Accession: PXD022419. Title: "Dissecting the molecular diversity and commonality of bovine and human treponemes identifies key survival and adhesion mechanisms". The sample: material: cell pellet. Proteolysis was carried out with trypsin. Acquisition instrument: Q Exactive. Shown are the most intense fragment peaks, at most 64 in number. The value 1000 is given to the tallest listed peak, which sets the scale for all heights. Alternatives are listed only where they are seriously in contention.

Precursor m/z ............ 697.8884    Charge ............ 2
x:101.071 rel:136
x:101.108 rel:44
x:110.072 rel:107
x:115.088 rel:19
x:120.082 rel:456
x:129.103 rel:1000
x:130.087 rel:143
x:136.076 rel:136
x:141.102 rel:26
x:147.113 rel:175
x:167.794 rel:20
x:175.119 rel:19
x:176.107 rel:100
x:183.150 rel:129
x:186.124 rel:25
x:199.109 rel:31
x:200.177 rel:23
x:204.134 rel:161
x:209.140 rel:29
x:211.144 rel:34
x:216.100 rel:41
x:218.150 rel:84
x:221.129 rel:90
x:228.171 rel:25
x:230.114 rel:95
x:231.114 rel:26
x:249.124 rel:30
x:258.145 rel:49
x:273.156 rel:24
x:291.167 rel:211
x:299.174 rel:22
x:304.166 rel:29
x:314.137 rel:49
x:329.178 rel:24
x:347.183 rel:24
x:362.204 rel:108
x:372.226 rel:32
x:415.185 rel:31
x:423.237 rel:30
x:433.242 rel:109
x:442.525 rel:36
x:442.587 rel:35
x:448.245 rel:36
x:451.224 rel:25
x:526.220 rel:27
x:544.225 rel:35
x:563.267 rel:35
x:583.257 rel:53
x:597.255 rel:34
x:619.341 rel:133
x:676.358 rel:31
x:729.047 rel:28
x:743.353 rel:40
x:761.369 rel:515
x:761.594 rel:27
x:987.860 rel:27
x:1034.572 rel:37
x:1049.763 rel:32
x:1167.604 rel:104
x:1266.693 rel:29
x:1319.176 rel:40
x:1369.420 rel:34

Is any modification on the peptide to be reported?
Modifications to report: none.

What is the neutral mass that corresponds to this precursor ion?
Neutral mass: 1393.762 Da; formula: (m/z − 1.00728) × 2.

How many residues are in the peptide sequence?
It has 15 residues.

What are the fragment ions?
101.108	a1
120.082	imm F
129.103	y1-H2O
130.087	y1-NH3
147.113	y1
186.124	y2-H2O
200.177	a2
204.134	y2
211.144	b2-NH3
216.100	int. ASG
228.171	b2
230.114	int. AAS
258.145	int. SVA
273.156	y3-H2O
291.167	y3
362.204	y4
372.226	b4
433.242	y5
619.341	y7
1167.604	y13

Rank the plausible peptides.
KVGSGFTVSVAASGK (firm)